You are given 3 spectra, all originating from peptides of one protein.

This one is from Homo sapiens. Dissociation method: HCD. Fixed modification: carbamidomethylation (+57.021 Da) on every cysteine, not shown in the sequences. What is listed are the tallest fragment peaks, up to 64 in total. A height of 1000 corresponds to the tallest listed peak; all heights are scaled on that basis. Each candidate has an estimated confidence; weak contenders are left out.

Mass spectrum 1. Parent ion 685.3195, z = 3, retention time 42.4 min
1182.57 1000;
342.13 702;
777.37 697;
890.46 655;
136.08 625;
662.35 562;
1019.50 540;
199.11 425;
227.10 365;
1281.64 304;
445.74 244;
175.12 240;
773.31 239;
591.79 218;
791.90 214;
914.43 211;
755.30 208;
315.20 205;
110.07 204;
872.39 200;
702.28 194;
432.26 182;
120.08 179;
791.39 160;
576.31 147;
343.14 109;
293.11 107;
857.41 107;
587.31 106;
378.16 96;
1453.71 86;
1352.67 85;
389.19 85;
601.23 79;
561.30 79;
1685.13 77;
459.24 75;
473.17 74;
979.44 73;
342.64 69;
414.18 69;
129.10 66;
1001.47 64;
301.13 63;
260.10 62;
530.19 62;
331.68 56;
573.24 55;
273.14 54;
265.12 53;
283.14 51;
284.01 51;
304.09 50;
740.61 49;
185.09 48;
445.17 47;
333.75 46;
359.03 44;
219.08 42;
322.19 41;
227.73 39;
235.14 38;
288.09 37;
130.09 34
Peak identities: y1 +R (175.12) | y3 +KE (432.26) | y4 +E (561.30) | y5 +T (662.35) | y5^2 (331.68) | y6 +D (777.37) | y6^2 (389.19) | y7 +L (890.46) | y7^2 (445.74) | y8 +E (1019.50) | y9 +Y (1182.57) | y9^2 (591.79) | y10 +V (1281.64) | y11 +A (1352.67) | y12 +T (1453.71) | y14^2 +GA (791.39) | y16^2 +DM (914.43) | b2 +PE (227.10) | b3 +D (342.13) | b4 +M (473.17) | b5 +G (530.19) | b6 +A (601.23) | b7 +T (702.28) | b8 +A (773.31) | b8-H2O (755.30) | a2 (199.11) | a6 (573.24) | MGA internal (260.10) | YE-CO internal (265.12) | YE internal (293.11) | imm Y (136.08) | y14^2 13C (791.90)
Likeliest peptide: PEDMGATAVYELDTEKER
Conf.: very strong
Alternatives: none found

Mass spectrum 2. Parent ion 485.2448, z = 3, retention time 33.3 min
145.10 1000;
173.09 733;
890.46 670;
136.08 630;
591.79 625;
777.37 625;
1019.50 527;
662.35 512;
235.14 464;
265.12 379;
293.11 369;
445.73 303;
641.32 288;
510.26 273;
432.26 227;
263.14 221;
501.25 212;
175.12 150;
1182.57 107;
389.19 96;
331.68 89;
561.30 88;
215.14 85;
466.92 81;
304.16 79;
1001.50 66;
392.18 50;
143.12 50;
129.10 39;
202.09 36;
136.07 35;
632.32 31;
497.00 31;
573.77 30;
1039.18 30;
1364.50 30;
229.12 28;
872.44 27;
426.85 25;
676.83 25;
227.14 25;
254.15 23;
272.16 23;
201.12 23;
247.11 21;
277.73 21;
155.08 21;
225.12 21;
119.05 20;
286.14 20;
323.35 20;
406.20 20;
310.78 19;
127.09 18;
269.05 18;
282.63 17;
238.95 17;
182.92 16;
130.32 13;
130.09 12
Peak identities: y1 +R (175.12) | y2 +E (304.16) | y3 +K (432.26) | y4 +E (561.30) | y5 +T (662.35) | y5^2 (331.68) | y6 +D (777.37) | y6^2 (389.19) | y7 +L (890.46) | y7^2 (445.73) | y8 +E (1019.50) | y8^2 (510.26) | y9 +Y (1182.57) | y9^2 (591.79) | y10^2 +V (641.32) | y11^2 +A (676.83) | b2 +TA (173.09) | b3 +V (272.16) | y7-H2O (872.44) | y8-H2O (1001.50) | y8-H2O^2 (501.25) | b2-H2O (155.08) | b3-H2O (254.15) | a2 (145.10) | LD-CO internal (201.12) | LD internal (229.12) | VY-CO internal (235.14) | VY internal (263.14) | YE-CO internal (265.12) | YE internal (293.11) | VYE internal (392.18) | YEL internal (406.20) | imm Y (136.08)
Likeliest peptide: TAVYELDTEKER
Conf.: very strong
Alternatives: none found

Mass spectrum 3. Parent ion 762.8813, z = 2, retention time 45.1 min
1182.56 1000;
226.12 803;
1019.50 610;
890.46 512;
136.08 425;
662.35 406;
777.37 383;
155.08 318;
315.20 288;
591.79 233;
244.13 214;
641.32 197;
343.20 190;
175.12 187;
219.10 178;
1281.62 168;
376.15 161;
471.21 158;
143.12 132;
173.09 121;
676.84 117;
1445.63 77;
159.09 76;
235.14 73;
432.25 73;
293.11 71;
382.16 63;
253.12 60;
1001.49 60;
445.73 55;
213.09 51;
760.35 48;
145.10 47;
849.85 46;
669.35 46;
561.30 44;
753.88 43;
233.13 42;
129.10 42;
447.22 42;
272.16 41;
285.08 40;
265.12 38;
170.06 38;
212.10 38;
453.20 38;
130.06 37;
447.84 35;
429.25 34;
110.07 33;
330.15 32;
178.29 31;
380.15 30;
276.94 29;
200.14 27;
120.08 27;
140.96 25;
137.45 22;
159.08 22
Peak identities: y1 +R (175.12) | y3 +KE (432.25) | y4 +E (561.30) | y5 +T (662.35) | y6 +D (777.37) | y7 +L (890.46) | y7^2 (445.73) | y8 +E (1019.50) | y9 +Y (1182.56) | y9^2 (591.79) | y10 +V (1281.62) | y10^2 (641.32) | y11^2 +A (676.84) | b2 +AT (173.09) | b3 +A (244.13) | b4 +V (343.20) | y6-NH3 (760.35) | y8-H2O (1001.49) | b2-H2O (155.08) | b3-H2O (226.12) | a2 (145.10) | a4 (315.20) | precursor-H2O^2 (753.88) | YE-CO internal (265.12) | TAV internal (272.16) | YE internal (293.11) | imm Y (136.08)
Likeliest peptide: ATAVYELDTEKER
Conf.: very strong
Alternatives: none found

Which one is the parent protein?
E3 ubiquitin-protein ligase RNF113A (RNF113A, O15541).

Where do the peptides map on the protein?
PEDMGATAVYELDTEKER (111-128), ATAVYELDTEKER (116-128), TAVYELDTEKER (117-128).

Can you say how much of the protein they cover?
The covered part amounts to 18 of 343 residues (5%).